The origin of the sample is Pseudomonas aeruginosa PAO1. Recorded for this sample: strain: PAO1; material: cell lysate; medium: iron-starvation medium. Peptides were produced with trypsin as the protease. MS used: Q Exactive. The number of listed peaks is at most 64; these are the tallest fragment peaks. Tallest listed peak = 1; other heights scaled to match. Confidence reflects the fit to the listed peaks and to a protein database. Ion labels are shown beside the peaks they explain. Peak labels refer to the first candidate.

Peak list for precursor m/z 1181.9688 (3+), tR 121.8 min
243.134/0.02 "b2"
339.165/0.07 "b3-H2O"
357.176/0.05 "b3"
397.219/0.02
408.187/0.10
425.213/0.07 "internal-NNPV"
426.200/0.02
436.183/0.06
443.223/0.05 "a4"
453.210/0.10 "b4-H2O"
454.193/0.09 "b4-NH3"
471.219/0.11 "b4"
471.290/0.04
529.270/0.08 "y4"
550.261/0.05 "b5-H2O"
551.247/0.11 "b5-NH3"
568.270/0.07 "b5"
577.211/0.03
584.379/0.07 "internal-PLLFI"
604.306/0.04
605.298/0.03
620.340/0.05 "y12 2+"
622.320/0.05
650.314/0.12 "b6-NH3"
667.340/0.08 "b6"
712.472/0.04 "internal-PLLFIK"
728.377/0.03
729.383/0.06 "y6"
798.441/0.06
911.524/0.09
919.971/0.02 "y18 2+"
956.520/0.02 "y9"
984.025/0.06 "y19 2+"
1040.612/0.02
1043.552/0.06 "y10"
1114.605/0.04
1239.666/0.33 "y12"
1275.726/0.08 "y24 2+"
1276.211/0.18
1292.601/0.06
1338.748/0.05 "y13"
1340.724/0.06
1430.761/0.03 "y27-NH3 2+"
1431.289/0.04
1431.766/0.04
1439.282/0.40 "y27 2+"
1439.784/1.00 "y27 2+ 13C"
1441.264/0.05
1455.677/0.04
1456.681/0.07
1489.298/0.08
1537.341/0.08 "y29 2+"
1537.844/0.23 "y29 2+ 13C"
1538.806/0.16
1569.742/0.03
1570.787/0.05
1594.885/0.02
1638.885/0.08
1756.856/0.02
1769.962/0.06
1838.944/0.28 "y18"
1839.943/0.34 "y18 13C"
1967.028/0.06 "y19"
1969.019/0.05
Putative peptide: ELNNPVPTEPLLFIKPGSC[Carbamidomethyl]VVPVSGGLSLPQER
Certainty: fairly confident
Monoisotopic mass: 3542.8807 Da
Matched intensity: 72%
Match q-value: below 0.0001
Taxon: Pseudomonas aeruginosa
Observed mass: 3542.885 Da